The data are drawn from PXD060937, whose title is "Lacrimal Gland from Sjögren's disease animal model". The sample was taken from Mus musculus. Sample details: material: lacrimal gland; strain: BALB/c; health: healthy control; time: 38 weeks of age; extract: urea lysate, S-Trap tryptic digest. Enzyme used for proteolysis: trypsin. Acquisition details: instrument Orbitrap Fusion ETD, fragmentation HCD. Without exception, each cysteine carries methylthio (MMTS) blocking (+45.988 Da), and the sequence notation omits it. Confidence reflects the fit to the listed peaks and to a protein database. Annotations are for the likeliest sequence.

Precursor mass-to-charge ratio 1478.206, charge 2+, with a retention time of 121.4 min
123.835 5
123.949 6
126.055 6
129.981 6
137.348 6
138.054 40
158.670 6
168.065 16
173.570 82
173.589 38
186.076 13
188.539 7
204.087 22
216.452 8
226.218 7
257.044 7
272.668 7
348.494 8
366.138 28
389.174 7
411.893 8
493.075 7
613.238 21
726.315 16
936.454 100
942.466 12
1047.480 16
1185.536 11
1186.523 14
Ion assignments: 613.238 is y5, 726.315 is y6, 936.454 is y8, 942.466 is b8, 1047.480 is y9-NH3, 1185.536 is y20++
Likeliest peptide: LLEETQLDMSEFDNLLQPIIDTCTK
Confidence: uncertain, 60%
Neutral mass: 2954.397 Da